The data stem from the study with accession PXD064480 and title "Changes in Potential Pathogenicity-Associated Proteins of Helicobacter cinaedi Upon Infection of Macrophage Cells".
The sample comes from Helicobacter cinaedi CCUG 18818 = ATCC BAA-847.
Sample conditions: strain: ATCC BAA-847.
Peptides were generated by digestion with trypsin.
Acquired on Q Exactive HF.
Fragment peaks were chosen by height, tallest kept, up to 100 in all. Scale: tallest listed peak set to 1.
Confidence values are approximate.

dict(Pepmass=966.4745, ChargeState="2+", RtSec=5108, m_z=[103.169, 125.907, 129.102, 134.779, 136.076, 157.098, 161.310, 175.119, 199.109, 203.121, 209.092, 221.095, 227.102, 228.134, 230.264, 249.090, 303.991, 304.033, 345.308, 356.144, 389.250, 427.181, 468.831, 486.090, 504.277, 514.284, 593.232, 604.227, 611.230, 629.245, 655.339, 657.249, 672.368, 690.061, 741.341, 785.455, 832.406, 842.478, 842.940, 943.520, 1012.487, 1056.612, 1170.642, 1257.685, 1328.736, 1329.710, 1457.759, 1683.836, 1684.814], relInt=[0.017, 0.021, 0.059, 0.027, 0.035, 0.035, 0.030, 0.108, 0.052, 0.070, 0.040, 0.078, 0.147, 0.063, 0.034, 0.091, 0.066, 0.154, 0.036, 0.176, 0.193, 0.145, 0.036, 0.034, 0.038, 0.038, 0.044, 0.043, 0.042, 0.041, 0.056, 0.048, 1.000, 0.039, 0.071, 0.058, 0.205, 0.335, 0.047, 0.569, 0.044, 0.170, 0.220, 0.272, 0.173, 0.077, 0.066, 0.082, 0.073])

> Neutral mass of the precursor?
1930.934 Da = 2 × (m/z − 1.00728).

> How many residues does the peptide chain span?
Residue count: 18.

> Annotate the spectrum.
y1 +R 175.119 | y3 +TI 389.250 | y4 +D 504.277 | y6 +PA 672.368 | y7 +I 785.455 | y8 +G 842.478 | y9 +T 943.520 | y10 +I 1056.612 | y11 +N 1170.642 | y12 +S 1257.685 | y13 +A 1328.736 | y14 +E 1457.759 | y16 +PE 1683.836 | b2 +M[Oxidation]T 249.090 | b5 +PEE 604.227 | y6-NH3 655.339 | b6-H2O 657.249 | a2 221.095 | int. TP 199.109 | int. PE-H2O 209.092 | int. PE 227.102 | int. NI 228.134 | int. PEE 356.144 | int. PEEA 427.181

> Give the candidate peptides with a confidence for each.
M[Oxidation]TPEEASNITGIPADTIR
Probability: 99%

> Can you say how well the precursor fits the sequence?
The calculated value is m/z 966.4726, and the resulting error is +2.0 ppm.

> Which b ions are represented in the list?
b2 and b5.

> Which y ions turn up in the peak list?
y1, y3, y4, y6, y7, y8, y9, y10, y11, y12, y13, y14 and y16.